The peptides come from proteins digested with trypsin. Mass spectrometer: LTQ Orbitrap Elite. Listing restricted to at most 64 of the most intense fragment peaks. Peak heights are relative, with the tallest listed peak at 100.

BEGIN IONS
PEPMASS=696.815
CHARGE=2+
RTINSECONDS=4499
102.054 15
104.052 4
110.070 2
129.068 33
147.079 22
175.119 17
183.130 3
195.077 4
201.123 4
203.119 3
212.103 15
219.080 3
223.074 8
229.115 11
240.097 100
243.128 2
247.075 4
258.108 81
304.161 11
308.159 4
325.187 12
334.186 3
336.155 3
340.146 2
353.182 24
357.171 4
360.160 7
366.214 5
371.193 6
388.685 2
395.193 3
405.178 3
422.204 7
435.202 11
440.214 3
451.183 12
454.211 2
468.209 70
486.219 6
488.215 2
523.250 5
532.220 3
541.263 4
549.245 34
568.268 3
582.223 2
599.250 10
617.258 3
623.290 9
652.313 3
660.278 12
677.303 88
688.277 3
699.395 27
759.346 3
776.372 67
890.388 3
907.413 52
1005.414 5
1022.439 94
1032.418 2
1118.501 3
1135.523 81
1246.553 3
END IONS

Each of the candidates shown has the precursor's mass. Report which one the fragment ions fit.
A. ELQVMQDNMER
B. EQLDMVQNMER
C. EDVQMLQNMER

Answer: B (EQLDMVQNMER).

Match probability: 99%
Marked peaks: 240.10 b2-H2O; 1022.44 y8; 677.30 y5; 258.11 b2; 1135.52 y9; 468.21 b4-H2O; 776.37 y6; 907.41 y7; 549.25 y4; 353.18 b3-H2O; 175.12 y1; 102.05 a1; 660.28 y5-NH3; 435.20 y3; 304.16 y2; 599.25 b5-H2O; 623.29 y10-H2O++; 360.16 internal LDM; 486.22 b4; 371.19 b3; 1005.41 y8-NH3; 247.08 internal DM; 104.05 M immonium; 617.26 b5; 1246.55 y10-NH3; 532.22 y4-NH3; 890.39 y7-NH3; 1118.50 y9-NH3; 759.35 y6-NH3; 568.27 y9++; 219.08 internal DM-CO; 454.21 y7++; 488.22 internal QLDM; 388.69 y6++